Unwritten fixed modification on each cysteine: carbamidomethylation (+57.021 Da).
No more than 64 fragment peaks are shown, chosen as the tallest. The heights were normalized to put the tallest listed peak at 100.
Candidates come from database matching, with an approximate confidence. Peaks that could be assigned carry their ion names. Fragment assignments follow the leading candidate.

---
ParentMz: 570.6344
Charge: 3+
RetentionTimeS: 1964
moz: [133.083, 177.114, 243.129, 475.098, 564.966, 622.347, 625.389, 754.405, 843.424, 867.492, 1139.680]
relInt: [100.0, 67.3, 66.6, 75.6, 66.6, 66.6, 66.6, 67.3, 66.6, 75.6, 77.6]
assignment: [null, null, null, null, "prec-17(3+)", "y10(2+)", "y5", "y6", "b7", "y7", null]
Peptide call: HESIVNYLESHLIR
Certainty: 90%
PTMs: none
Elemental formula: C76H120N22O23
Calculated monoisotopic mass: 1708.8897 Da
Bonds covered: 4 of 13
From protein: non-specific serine/threonine protein kinase (T265_12534, A0A075A614)
Taxon: Opisthorchis viverrini
Observed mass: 1708.881 Da

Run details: The sample derives from Opisthorchis viverrini. Proteins were subjected to digestion with trypsin. Instrument for these spectra: TripleTOF 6600.